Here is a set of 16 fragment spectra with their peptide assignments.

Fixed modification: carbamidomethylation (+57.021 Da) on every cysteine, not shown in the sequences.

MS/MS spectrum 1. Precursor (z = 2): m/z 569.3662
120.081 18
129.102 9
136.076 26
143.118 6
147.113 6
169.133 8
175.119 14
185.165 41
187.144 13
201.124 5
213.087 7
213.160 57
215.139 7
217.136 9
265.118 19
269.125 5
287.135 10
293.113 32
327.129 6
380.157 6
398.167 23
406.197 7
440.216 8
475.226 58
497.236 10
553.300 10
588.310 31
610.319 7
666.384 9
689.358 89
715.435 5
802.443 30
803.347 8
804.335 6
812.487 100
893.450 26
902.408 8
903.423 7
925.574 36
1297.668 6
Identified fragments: 147.113 y1, 715.435 y6, 812.487 y7, 925.574 y8, 213.160 b2, 129.102 y1-H2O, 185.165 a2, 327.129 int. PND, 440.216 int. LPND, 553.300 int. PNDIL, 666.384 int. PNDILI
Rank 1: VLLPNDILIK
Certainty: probable
Precursor mass error: +0.8 ppm
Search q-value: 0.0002

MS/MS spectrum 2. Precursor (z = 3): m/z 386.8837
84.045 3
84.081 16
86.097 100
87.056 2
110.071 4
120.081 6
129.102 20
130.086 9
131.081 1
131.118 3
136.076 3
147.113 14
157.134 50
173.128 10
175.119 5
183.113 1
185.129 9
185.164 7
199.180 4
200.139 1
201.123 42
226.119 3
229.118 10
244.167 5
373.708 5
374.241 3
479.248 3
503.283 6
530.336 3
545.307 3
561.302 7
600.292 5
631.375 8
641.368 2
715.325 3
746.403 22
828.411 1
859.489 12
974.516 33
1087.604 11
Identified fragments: 147.113 y1, 374.241 y3, 503.283 y4, 631.375 y5, 746.403 y6, 373.708 y6²⁺, 859.489 y7, 974.516 y8, 1087.604 y9, 185.129 b2, 129.102 y1-H2O, 130.086 y1-NH3, 479.248 y8-NH3²⁺, 157.134 a2, 201.123 int. LD-CO, 229.118 int. LD, 84.045 immonium E-H2O, 84.081 immonium K-NH3, 86.097 immonium L/I, 87.056 immonium N
Rank 1: ALDIDKENIK
Certainty: confident
Precursor mass error: +0.1 ppm
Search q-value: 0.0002

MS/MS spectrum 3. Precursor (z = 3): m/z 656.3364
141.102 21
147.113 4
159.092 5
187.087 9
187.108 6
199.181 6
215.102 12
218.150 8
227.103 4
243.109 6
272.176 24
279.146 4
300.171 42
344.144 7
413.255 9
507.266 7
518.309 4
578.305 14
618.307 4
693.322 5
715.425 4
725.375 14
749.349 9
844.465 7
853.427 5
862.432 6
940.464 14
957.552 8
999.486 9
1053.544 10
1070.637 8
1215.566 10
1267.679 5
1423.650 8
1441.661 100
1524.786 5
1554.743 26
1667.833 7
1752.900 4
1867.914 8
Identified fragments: 507.266 y4, 578.305 y5, 725.375 y6, 853.427 y7, 940.464 y8, 1053.544 y9, 1524.786 y13, 1752.900 y15, 1867.914 y16, 215.102 b2, 344.144 b3, 187.108 a2
Rank 1: VDEVDDKLLSQFAFNAR
Certainty: confident
Precursor mass error: +3.9 ppm
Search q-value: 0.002
Probably co-isolated: LWILPETDHLMAAEEAK, 3+, precursor 656.34. Ions: 147.113 y1, 218.150 y2, 300.171 b2, 413.255 b3, 618.307 y6, 749.349 y7, 862.432 y8, 999.486 y9, 1215.566 y11, 1441.661 y13, 1554.743 y14, 1667.833 y15

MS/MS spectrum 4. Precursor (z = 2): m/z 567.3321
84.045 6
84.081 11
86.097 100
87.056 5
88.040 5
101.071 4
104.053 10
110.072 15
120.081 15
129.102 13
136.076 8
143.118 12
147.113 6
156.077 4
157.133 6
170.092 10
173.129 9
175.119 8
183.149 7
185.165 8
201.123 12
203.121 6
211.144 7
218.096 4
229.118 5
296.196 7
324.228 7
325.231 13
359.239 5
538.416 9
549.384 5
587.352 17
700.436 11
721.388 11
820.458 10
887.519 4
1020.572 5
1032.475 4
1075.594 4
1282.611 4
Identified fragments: 147.113 y1, 721.388 y6, 820.458 y7, 1020.572 y9, 201.123 b2, 129.102 y1-H2O, 296.196 b3-H2O, 173.129 a2, 84.045 immonium E-H2O, 84.081 immonium K-NH3, 86.097 immonium L/I, 87.056 immonium N, 120.081 immonium F
Rank 1: LSLVNAEFLK
Certainty: confident
Precursor mass error: +0.4 ppm
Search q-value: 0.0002

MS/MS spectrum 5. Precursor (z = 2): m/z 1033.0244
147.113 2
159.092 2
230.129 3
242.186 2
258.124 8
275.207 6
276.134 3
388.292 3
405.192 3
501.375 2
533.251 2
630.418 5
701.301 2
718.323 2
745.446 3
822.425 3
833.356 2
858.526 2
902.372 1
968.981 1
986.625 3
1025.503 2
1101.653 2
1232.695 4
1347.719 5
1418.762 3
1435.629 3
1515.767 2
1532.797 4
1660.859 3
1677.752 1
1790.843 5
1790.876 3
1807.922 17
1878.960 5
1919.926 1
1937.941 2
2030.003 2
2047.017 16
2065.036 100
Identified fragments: 147.113 y1, 275.207 y2, 388.292 y3, 501.375 y4, 630.418 y5, 745.446 y6, 858.526 y7, 986.625 y8, 1101.653 y9, 1232.695 y10, 1347.719 y11, 1418.762 y12, 1532.797 y13, 1660.859 y14, 1807.922 y15, 1878.960 y16, 258.124 b2, 405.192 b3, 533.251 b4, 718.323 b6, 833.356 b7, 1435.629 b12, 1677.752 b14, 1790.843 b15, 1515.767 y13-NH3, 822.425 y14-NH3²⁺, 701.301 b6-NH3, 230.129 a2, 2065.036 parent, 242.186 int. KI, 276.134 int. FQ, 159.092 immonium W
Rank 1: WAFQNADMDKIDELLKK
Certainty: confident
Precursor mass error: -0.4 ppm
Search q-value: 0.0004

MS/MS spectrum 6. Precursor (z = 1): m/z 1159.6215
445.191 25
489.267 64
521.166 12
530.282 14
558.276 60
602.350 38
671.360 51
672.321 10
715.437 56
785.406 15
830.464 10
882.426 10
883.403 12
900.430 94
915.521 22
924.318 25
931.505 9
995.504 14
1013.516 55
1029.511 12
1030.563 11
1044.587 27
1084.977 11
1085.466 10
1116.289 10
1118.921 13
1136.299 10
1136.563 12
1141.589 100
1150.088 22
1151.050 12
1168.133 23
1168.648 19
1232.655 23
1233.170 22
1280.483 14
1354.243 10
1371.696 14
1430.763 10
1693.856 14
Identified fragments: 602.350 y6, 715.437 y7, 931.505 y9, 1030.563 y10, 445.191 b4, 558.276 b5, 1013.516 b10, 995.504 b10-H2O, 530.282 a5
Rank 1: EVESIPGVTTK
Certainty: confident
Precursor mass error: +0.9 ppm
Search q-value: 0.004

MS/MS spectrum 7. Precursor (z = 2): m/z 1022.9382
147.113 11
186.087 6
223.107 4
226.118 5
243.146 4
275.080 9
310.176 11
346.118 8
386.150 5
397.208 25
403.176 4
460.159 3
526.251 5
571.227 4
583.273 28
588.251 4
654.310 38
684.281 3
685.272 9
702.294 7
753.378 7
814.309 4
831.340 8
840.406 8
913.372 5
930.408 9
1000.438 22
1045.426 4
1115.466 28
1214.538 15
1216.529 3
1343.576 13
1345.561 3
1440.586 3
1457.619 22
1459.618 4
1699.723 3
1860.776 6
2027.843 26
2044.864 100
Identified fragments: 147.113 y1, 310.176 y2, 397.208 y3, 526.251 y4, 583.273 y5, 654.310 y6, 753.378 y7, 840.406 y8, 1000.438 y9, 1115.466 y10, 1214.538 y11, 1343.576 y12, 1457.619 y13, 186.087 b2, 346.118 b3, 460.159 b4, 588.251 b5, 702.294 b6, 831.340 b7, 930.408 b8, 1045.426 b9, 1440.586 y13-NH3, 571.227 b5-NH3, 684.281 b6-H2O, 685.272 b6-NH3, 814.309 b7-NH3, 913.372 b8-NH3, 2044.864 parent, 243.146 int. NK, 275.080 int. NC, 403.176 int. CNK
Rank 1: ANCNKNEVDCSVAGESYK
Certainty: confident
Precursor mass error: -0.4 ppm
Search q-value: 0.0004

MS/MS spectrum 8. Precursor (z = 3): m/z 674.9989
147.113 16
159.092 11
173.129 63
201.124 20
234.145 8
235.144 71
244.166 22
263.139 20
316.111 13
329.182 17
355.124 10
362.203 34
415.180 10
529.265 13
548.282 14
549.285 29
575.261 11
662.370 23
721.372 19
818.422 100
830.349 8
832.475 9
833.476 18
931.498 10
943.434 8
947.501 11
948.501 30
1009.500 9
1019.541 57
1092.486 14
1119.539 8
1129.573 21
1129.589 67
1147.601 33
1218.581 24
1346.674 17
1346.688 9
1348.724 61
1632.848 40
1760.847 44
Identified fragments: 147.113 y1, 244.166 y2, 721.372 y6, 818.422 y7, 931.498 y8, 1218.581 y11, 1346.674 y12, 1760.847 y16, 263.139 b2, 1092.486 b10, 235.144 a2, 316.111 int. ADE, 415.180 int. VADE, 575.261 int. PGFCL
Rank 1: YVADEVKGDDLPGFCLPK
Certainty: probable
Precursor mass error: -1.0 ppm
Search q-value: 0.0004

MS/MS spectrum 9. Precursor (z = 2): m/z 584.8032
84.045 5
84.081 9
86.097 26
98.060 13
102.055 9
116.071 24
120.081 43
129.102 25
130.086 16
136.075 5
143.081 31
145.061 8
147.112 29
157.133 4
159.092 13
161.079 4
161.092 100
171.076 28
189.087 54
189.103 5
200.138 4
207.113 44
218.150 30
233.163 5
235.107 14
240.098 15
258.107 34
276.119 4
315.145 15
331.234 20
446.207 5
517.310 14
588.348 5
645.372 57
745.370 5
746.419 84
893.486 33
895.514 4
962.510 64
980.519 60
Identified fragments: 147.112 y1, 218.150 y2, 331.234 y3, 517.310 y4, 588.348 y5, 645.372 y6, 746.419 y7, 893.486 y8, 980.519 y9, 189.087 b2, 276.119 b3, 129.102 y1-H2O, 130.086 y1-NH3, 200.138 y2-H2O, 962.510 y9-H2O, 171.076 b2-H2O, 258.107 b3-H2O, 161.092 a2, 207.113 int. SF-CO, 235.107 int. SF, 315.145 int. GAW, 84.081 immonium K-NH3, 86.097 immonium L/I, 120.081 immonium F, 159.092 immonium W
Rank 1: TSSFTGAWLAK
Certainty: confident
Precursor mass error: -0.5 ppm
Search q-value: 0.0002

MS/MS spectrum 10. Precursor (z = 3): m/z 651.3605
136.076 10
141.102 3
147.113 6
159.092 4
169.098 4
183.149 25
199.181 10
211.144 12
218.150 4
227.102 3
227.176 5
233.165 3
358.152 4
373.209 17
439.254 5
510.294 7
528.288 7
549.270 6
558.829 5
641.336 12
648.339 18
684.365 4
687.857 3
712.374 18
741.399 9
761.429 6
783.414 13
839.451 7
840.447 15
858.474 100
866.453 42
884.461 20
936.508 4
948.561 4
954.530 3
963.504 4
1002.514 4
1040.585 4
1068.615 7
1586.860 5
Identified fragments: 147.113 y1, 218.150 y2, 549.270 y5, 648.339 y6, 761.429 y7, 858.474 y8, 1068.615 y10, 641.336 b6, 712.374 b7, 783.414 b8, 884.461 b9, 954.530 y9-NH3, 866.453 b9-H2O, 963.504 b10-H2O, 183.149 int. PI-CO, 211.144 int. PI, 439.254 int. PLVE, 510.294 int. PLVEA
Rank 1: VFVHSAAATPIPLVEAMAK
Certainty: confident
Precursor mass error: -0.2 ppm
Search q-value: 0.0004

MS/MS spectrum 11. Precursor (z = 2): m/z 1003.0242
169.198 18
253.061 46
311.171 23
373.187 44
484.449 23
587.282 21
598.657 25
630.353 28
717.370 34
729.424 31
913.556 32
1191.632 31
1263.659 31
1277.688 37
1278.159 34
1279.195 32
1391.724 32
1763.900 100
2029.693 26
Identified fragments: 630.353 y6, 729.424 y7, 913.556 y9, 1191.632 y11, 1391.724 y13, 1763.900 y16, 373.187 int. QPF
Rank 1: LQPFQEAYDALVAVVADR
Certainty: probable
Precursor mass error: +1.1 ppm
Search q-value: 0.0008

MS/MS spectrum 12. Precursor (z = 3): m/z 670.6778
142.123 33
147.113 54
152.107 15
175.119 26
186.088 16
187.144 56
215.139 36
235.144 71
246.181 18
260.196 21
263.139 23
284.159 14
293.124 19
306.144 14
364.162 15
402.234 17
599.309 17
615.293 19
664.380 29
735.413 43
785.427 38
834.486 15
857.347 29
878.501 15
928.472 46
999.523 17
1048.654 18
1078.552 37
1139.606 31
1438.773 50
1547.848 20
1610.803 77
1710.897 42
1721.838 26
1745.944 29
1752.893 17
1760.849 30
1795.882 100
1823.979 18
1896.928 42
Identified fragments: 147.113 y1, 260.196 y2, 878.501 y7, 1139.606 y9, 1610.803 y14, 1795.882 y16, 1896.928 y17, 215.139 b2, 1721.838 y15-NH3, 187.144 a2, 186.088 int. GQ
Rank 1: LTGQGDGLENFDKFEVIK
Certainty: probable
Precursor mass error: +0.5 ppm
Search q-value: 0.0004

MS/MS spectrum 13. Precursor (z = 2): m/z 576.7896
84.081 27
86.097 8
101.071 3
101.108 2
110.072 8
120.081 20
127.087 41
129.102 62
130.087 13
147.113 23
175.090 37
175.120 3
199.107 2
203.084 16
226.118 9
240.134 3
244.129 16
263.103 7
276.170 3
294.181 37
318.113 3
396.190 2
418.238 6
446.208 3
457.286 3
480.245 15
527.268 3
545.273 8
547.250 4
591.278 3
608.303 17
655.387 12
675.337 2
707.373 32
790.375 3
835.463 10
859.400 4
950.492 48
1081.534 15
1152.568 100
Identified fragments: 147.113 y1, 294.181 y2, 480.245 y4, 608.303 y5, 707.373 y6, 835.463 y7, 418.238 y7²⁺, 950.492 y8, 1081.534 y9, 203.084 b2, 318.113 b3, 446.208 b4, 545.273 b5, 859.400 b8, 129.102 y1-H2O, 130.087 y1-NH3, 276.170 y2-H2O, 591.278 y5-NH3, 527.268 b5-H2O, 175.090 a2, 1152.568 parent, 244.129 int. DK, 84.081 immonium K-NH3, 101.071 immonium Q, 101.108 immonium K, 120.081 immonium F
Rank 1: AMDKVQGEFK
Certainty: confident
Precursor mass error: +0.1 ppm
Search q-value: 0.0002

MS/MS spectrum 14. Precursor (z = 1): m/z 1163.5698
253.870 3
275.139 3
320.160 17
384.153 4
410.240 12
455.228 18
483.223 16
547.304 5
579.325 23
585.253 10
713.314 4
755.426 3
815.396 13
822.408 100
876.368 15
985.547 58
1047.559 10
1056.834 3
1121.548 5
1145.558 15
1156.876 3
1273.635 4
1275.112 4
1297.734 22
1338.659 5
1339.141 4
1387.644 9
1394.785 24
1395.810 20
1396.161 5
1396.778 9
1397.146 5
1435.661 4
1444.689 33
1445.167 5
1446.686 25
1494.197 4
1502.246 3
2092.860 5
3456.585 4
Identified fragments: 579.325 y4, 822.408 y6, 585.253 b5, 713.314 b6, 876.368 b7, 1145.558 parent-H2O
Rank 1: (+42.01)-ALDNEQYLR
Certainty: confident
Precursor mass error: +0.6 ppm
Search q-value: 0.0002

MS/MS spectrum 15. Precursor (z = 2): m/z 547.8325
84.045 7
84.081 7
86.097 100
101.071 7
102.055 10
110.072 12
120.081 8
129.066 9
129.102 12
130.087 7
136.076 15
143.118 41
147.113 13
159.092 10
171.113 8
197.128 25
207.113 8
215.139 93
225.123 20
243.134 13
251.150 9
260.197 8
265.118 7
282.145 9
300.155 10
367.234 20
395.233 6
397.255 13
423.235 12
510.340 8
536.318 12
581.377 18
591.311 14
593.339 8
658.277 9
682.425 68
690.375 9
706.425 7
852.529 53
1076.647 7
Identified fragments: 147.113 y1, 260.197 y2, 397.255 y3, 510.340 y4, 581.377 y5, 682.425 y6, 852.529 y8, 243.134 b2, 300.155 b3, 129.102 y1-H2O, 130.087 y1-NH3, 225.123 b2-H2O, 282.145 b3-H2O, 395.233 b4-H2O, 102.055 a1, 215.139 a2, 143.118 int. IG-CO, 171.113 int. IG, 251.150 int. LH, 423.235 int. TALH, 84.045 immonium E-H2O, 84.081 immonium K-NH3, 86.097 immonium L/I, 110.072 immonium H
Rank 1: EIGITALHIK
Certainty: confident
Precursor mass error: +0.8 ppm
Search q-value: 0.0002

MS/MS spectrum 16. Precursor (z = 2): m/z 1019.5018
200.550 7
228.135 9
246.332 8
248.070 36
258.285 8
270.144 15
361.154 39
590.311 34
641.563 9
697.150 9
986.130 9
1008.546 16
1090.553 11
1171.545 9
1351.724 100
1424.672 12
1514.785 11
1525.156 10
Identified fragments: 1351.724 y13, 1514.785 y14, 248.070 b2, 361.154 b3
Rank 1: SCLYYPVFPVYASGSVTK
Certainty: probable
Precursor mass error: -1.3 ppm
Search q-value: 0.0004

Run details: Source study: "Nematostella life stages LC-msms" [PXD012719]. Species: Nematostella vectensis. The proteins had been digested by trypsin. The instrument in this experiment was Q Exactive. Fragment m/z values are singly charged equivalents where a charge could be assigned, and as recorded otherwise.